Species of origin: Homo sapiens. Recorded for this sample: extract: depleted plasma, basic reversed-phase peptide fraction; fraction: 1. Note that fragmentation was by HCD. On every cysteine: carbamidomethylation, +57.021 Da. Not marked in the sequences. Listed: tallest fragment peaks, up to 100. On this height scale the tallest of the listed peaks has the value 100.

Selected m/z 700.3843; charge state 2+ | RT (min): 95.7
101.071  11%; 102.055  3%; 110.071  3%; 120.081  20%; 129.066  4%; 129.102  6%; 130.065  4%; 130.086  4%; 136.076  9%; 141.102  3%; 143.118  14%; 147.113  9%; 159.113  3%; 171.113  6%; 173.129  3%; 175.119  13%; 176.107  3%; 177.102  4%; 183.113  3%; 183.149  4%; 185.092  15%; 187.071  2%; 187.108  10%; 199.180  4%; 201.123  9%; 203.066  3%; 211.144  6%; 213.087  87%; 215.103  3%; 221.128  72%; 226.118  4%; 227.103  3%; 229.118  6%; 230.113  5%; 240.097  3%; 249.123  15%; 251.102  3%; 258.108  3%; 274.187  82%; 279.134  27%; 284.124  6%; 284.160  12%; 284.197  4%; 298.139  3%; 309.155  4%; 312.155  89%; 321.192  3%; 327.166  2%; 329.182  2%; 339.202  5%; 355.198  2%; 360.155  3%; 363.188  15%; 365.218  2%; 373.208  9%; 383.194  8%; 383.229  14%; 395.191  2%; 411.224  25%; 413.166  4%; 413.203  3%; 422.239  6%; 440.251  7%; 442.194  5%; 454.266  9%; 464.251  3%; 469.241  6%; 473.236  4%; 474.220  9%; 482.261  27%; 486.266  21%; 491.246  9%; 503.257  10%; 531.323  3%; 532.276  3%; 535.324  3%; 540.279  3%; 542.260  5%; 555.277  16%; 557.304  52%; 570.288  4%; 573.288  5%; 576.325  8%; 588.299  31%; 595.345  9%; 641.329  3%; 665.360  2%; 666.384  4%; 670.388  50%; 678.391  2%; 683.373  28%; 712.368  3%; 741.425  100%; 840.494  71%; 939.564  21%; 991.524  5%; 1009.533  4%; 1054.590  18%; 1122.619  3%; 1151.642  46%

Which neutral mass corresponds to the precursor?
In daltons, 1398.754, from (m/z − 1.00728) × 2.

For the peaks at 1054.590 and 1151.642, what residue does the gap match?
The spacing of 97.052 matches proline (P), whose residue mass is 97.053.

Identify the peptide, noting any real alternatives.
TFPDVVAIAPDVR, probability 99%

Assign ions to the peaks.
imm F at 120.081; internal-VA-CO at 143.118; internal-VA at 171.113; y1 at 175.119; internal-PD-CO at 185.092; internal-DV-CO at 187.108; internal-PD at 213.087; internal-DV at 215.103; a2 at 221.128; b2 at 249.123; y2 at 274.187; internal-APD at 284.124; internal-VAI at 284.197; internal-PDV at 312.155; internal-FPD at 360.155; internal-APDV at 383.194; internal-PDVV at 411.224; y4-NH3 at 469.241; internal-PDVVA at 482.261; y4 at 486.266; y5-NH3 at 540.279; b5-H2O at 542.260; y5 at 557.304; y11^2 at 576.325; internal-PDVVAI at 595.345; b6-H2O at 641.329; y6 at 670.388; b7-H2O at 712.368; y7 at 741.425; y8 at 840.494; y9 at 939.564; y10 at 1054.590; y11 at 1151.642